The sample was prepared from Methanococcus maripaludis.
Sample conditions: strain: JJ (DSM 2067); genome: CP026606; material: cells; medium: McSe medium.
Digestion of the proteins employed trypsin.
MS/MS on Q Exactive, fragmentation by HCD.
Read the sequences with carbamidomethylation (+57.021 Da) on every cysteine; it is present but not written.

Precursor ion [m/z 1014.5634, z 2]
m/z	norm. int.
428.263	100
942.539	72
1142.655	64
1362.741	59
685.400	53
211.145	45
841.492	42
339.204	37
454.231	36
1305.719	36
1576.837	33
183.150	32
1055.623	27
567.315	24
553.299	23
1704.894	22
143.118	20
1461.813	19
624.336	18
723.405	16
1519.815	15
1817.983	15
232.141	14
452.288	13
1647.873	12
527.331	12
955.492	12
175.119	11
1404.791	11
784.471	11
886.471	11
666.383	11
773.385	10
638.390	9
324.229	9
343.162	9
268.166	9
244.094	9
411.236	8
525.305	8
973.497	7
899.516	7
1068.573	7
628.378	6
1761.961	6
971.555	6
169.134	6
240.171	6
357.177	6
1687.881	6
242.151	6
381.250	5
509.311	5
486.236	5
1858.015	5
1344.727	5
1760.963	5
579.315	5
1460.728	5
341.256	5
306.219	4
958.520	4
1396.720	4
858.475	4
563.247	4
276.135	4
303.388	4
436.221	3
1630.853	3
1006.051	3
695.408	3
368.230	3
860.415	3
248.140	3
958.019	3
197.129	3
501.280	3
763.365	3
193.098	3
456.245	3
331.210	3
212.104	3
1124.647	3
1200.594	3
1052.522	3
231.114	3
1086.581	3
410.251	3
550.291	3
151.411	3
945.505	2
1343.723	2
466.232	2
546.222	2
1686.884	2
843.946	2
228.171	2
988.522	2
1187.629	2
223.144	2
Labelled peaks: none made
Top candidate: not identified
Neutral mass: 2027.112 Da